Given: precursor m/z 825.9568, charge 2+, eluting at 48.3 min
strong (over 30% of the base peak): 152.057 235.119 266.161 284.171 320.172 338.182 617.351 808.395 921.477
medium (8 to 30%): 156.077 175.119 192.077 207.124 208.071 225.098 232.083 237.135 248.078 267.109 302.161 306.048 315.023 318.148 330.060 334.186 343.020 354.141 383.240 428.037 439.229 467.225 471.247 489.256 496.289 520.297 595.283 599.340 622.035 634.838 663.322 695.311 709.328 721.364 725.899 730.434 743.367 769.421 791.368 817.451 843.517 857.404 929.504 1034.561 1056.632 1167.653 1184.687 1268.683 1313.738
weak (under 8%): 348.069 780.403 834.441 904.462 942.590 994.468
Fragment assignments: 284.171 (y2+ +HK), 383.240 (y3+ +V), 520.297 (y4+ +H), 617.351 (y5+ +P), 730.434 (y6+ +L), 843.517 (y7+ +I), 942.590 (y8+ +V), 1056.632 (y9+ +N), 1184.687 (y10+ +Q), 1313.738 (y11+ +E), 725.899 (y12++ +H), 769.421 (y13++ +S), 338.182 (b3+ +ISH), 467.225 (b4+ +E), 595.283 (b5+ +Q), 709.328 (b6+ +N), 808.395 (b7+ +V), 921.477 (b8+ +I), 1034.561 (b9+ +L), 1268.683 (b11+ +PH), 634.838 (b11++), 266.161 (y2-H2O+), 1167.653 (y10-NH3+), 320.172 (b3-H2O+), 791.368 (b7-NH3+), 439.229 (a4+), 780.403 (a7+), 817.451 (precursor-NH3++), 207.124 (PH-CO internal), 225.098 (SH internal), 235.119 (PH internal), 237.135 (HV internal), 267.109 (HE internal), 334.186 (PHV internal), 354.141 (SHE internal), 471.247 (PHVH internal)
Candidate: ISHEQNVILPHVHK (confident)
Modified residues: none
Chemical formula: C74H119N23O20
Error: -0.7 ppm
Matched intensity: 66%
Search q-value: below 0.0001
Source protein: Sulfite reductase, putative (SPO2634, Q5LQ62)
Location: 370-383

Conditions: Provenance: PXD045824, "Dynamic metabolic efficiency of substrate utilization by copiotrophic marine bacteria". The study's record names Alteromonas macleodii and Ruegeria pomeroyi DSS-3. Two copiotrophic marine bacteria, Ruegeria pomeroyi DSS-3 and Alteromonas macleodii MIT1002, were grown in batch culture on glucose, acetate, or both at equal carbon equivalents. Growth, uptake, respiration and gene and protein expression were followed through the growth cycle to understand determinants of bacterial growth and carbon use efficiency. Proteomes of biological triplicates were measured by label-free LC-MS/MS. Enzyme: trypsin. The instrument was Orbitrap Fusion.